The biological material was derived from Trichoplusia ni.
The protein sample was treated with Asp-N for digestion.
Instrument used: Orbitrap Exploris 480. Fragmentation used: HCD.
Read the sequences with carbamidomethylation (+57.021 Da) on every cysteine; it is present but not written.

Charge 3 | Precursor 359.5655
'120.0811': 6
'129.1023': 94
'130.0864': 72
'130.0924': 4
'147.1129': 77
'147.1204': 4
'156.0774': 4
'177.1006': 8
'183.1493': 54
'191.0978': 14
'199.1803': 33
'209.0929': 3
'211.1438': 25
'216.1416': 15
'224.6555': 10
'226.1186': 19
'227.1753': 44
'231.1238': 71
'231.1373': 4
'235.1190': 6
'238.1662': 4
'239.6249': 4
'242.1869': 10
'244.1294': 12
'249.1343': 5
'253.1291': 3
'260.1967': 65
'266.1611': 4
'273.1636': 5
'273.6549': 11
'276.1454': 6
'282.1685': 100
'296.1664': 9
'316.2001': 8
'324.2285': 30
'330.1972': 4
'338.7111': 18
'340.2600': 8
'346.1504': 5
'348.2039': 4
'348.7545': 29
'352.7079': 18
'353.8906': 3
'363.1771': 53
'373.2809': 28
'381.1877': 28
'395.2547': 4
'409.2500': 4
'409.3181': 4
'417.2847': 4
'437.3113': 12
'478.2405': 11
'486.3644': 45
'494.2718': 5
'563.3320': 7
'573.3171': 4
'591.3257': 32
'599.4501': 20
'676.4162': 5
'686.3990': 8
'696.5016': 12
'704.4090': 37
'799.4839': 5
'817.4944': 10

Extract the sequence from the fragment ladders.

A precursor at m/z 359.5655 with charge 3+ means a neutral mass of 1075.675 Da.

y ladder, read from the C-terminal end, beginning with water plus a proton (19.018):
y1 147.1129: +128.0951 = K
y2 260.1967: +113.0838 = L/I
y3 373.2809: +113.0842 = L/I
y4 486.3644: +113.0835 = L/I
y5 599.4501: +113.0857 = L/I
y6 696.5016: +97.0515 = P
End of the y ladder to MH+: 380.18 = unidentified residues

The b series goes from the N-terminus, and its starting value is a proton (1.007):
b2 244.1294: +243.1221 = a gap that fits D + K, or R + S (order open)
b3 381.1877: +137.0583 = H
b4 478.2405: +97.0528 = P
b5 591.3257: +113.0852 = L/I
b6 704.4090: +113.0833 = L/I
b7 817.4944: +113.0854 = L/I
MH+ - H2O - last b ion: 241.18 = a gap that fits K + L/I (order open)

That gives {243.1221}HPLLLLK; these steps do not settle the rest. L = Leu or Ile.

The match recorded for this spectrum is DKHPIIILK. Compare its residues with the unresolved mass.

DK weighs 243.122, for the gap of 243.1221.
Whole peptide: calculated 1075.675 Da, measured 1075.675.

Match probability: 0.99
Interpreted peaks:
129.1023,y1-H2O
130.0864,y1-NH3
147.1129,y1
183.1493,internal PI-CO
191.0978,b3^2
199.1803,internal II-CO
211.1438,internal PI
226.1186,b2-H2O
227.1753,internal II
235.1190,internal HP
238.1662,internal KH-CO
239.6249,b4^2
242.1869,y2-H2O
244.1294,b2
260.1967,y2
266.1611,internal KH
296.1664,b5^2
324.2285,internal PII
340.2600,internal III
348.2039,internal HPI
348.7545,y6^2
352.7079,b6^2
353.8906,p-NH3^3
363.1771,b3-H2O
373.2809,y3
381.1877,b3
409.2500,b7^2
417.2847,y7^2
437.3113,internal PIII
478.2405,b4
486.3644,y4
563.3320,a5
573.3171,b5-H2O
591.3257,b5
599.4501,y5
676.4162,a6
686.3990,b6-H2O
696.5016,y6
704.4090,b6
799.4839,b7-H2O
817.4944,b7